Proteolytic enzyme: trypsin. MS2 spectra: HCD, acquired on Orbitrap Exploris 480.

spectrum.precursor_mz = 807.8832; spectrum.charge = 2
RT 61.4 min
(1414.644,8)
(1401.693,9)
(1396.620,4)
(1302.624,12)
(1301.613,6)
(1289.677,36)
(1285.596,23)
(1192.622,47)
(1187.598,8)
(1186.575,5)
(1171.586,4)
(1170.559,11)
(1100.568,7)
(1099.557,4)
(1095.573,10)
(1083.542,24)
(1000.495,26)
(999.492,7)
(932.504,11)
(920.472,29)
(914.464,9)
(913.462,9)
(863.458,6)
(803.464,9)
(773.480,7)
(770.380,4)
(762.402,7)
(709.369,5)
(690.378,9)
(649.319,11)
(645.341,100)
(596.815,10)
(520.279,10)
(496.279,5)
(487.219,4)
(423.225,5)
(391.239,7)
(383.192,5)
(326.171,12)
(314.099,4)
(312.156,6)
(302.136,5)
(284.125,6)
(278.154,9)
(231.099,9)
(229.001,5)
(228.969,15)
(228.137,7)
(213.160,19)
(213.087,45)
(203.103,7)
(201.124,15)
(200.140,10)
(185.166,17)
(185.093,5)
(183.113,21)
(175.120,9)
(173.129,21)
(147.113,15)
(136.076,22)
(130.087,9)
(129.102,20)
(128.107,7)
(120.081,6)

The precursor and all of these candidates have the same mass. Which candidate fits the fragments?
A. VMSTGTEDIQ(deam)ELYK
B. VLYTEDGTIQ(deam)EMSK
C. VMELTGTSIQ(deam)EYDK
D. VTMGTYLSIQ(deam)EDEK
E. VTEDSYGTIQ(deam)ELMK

Answer: E (VTEDSYGTIQ(deam)ELMK). How many b and y ions does each candidate match? 2 for A, 2 for B, 1 for C, 3 for D and 13 for E.

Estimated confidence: very strong, 99%
Explained peaks: 920.472 = y_8 | 1083.542 = y_9 | 1285.596 = y_11 | 136.076 = imm. Y | 183.113 = b_2-H2O | 173.129 = a_2 | 129.102 = y_1-H2O | 147.113 = y_1 | 201.124 = b_2 | 649.319 = y_5 | 1170.559 = y_10 | 520.279 = y_4 | 130.087 = y_1-NH3 | 278.154 = y_2 | 1414.644 = y_12 | 391.239 = y_3 | 762.402 = y_6 | 312.156 = b_3-H2O | 863.458 = y_7 | 423.225 = y_7-H2O++ | 1396.620 = y_12-H2O